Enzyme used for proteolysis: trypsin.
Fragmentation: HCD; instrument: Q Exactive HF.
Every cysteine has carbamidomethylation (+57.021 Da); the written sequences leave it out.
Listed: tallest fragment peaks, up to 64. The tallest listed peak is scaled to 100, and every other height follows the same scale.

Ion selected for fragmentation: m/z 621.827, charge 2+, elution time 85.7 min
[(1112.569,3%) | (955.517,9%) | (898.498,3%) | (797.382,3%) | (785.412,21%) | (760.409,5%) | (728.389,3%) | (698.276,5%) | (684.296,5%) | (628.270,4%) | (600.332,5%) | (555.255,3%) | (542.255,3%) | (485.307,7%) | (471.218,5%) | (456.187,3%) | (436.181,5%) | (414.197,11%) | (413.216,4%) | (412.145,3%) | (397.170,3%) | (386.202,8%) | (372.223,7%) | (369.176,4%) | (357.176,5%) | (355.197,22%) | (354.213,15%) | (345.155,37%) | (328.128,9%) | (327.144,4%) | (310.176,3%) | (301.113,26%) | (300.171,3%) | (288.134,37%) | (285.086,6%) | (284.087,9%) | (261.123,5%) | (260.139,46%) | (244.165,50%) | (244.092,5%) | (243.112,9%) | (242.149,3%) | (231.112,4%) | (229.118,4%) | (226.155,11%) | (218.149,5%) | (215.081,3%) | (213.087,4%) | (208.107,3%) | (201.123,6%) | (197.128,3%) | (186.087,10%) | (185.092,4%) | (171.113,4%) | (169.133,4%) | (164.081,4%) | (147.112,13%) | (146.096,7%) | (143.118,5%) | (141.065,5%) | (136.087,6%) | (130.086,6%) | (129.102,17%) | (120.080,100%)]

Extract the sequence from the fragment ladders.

The precursor at m/z 621.827 with charge 2+ has a neutral mass of 1241.639 Da.

In the y series, reading runs from the C-terminus and begins at water plus a proton (19.018):
y1 147.112: +128.094 = K
y2 244.165: +97.053 = P
y3 372.223: +128.058 = Q
y4 485.307: +113.084 = L/I
y5 600.332: +115.025 = D
y6 728.389: +128.057 = Q
y7 785.412: +57.023 = G
y8 898.498: +113.086 = L/I
y9 955.517: +57.019 = G
The last y ion falls 287.13 short of MH+, which corresponds to possibly M + R, or T + W

b ions in order from the N-terminus, measured from a proton (1.007):
b1 141.065: +140.058 = N with the terminal +26.02
b2 288.134: +147.069 = F
b3 345.155: +57.021 = G

Spectrum assigned to (+26)-NFGIGQDIQPK (calc. 1241.640 Da). The mass differences alone cannot distinguish L from I.

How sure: 90%
Matched peaks:
120.080	immonium F
244.165	y2
260.139	a2
345.155	b3
288.134	b2
301.113	int(GQD)
355.197	y3-NH3
785.412	y7
129.102	y1-H2O
354.213	y3-H2O
147.112	y1
414.197	int(IGQD)
226.155	y2-H2O
186.087	int(GQ)
328.128	b3-NH3
955.517	y9
485.307	y4
372.223	y3
201.123	int(DI-CO)
130.086	y1-NH3
600.332	y5
141.065	b1
357.176	int(QDI)
244.092	int(QD)
143.118	int(GI-CO)
327.144	b3-H2O
229.118	int(DI)
171.113	int(GI)
898.498	y8
728.389	y6
242.149	int(IQ)